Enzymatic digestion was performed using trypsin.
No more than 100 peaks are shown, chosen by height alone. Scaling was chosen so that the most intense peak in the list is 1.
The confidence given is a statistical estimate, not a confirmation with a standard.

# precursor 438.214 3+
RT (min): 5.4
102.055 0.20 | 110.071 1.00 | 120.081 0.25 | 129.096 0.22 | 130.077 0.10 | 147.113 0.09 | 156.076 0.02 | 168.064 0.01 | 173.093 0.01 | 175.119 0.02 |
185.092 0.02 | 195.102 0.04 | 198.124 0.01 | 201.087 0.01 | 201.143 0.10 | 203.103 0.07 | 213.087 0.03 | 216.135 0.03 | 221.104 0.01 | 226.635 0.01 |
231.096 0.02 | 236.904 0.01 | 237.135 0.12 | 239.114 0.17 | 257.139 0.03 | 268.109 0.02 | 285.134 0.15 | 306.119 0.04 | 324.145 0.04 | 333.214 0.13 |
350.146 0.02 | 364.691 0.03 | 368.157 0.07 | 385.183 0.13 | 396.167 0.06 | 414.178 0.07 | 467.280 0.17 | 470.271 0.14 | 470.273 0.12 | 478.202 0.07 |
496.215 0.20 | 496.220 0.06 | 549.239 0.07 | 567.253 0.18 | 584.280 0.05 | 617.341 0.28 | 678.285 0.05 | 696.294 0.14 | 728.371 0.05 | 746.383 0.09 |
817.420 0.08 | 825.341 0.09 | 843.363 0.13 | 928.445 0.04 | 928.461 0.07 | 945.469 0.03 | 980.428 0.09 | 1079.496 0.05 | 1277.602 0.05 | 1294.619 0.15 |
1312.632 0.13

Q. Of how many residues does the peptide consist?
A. The peptide is 11 residues long.

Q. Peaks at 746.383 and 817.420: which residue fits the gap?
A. The interval measures 71.037 and matches alanine (A), residue mass 71.037.

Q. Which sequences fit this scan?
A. {"HTEQAEFHVSK": "almost certain"}

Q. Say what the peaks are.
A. [(110.071, "immonium H"), (617.341, "y5"), (120.081, "immonium F"), (102.055, "immonium E"), (496.215, "b4"), (567.253, "b5"), (239.114, "b2"), (285.134, "int. FH"), (696.294, "b6"), (843.363, "b7"), (333.214, "y3"), (1312.632, "precursor"), (470.273, "y4"), (237.135, "int. HV"), (980.428, "b8"), (147.113, "y1"), (746.383, "y6"), (817.420, "y7"), (549.239, "b5-H2O"), (478.202, "b4-H2O"), (414.178, "int. EFH"), (368.157, "b3"), (203.103, "int. TE-CO"), (396.167, "int. EFH-H2O"), (678.285, "b6-H2O"), (728.371, "y6-H2O"), (1079.496, "b9"), (928.445, "y8-NH3"), (257.139, "int. FH-CO"), (213.087, "int. TE-H2O"), (216.135, "y2-H2O"), (364.691, "y6-H2O++"), (231.096, "int. TE"), (350.146, "b3-H2O"), (221.104, "b2-H2O"), (226.635, "y4-H2O++"), (173.093, "int. AE-CO"), (201.087, "int. AE")]

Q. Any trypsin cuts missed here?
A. Zero.

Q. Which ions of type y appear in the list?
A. y1, y3, y4, y5, y6 and y7.